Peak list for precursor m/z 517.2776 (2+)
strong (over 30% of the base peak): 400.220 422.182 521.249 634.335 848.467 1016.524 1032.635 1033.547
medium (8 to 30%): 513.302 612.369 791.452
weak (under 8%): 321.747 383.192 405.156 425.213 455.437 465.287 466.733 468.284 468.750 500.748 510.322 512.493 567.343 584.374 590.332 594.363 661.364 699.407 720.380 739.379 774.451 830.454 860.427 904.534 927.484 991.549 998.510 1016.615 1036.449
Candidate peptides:
1. GQK[hydroxyisobutyryl]IVSC[Carbamidomethyl]R | fairly confident
PTMs: hydroxyisobutyrylation on K3 and carbamidomethylation on C7 | Formula: C42H76N14O14S | Error: +2.0 ppm | Matched intensity: 72% | Residues the ladder does not order: G1-Q2, C7-R8
Peaks accounted for: 383.192 = b3-17 | 400.220 = b3 | 405.156 = y3-17 | 422.182 = y3 | 513.302 = b4 | 521.249 = y4 | 584.374 = a5 | 594.363 = b5-18 | 612.369 = b5 | 634.335 = y5 | 699.407 = b6 | 830.454 = y6-18 | 848.467 = y6 | 1033.547 = prec

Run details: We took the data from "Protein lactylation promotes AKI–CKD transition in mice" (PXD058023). The sample was sourced from Mus musculus. Sample conditions: material: kidney. The digest was prepared with trypsin. The instrument in this experiment was timsTOF Pro. Multiply charged fragments may be listed at their singly charged m/z, since the data were charge-deconvoluted.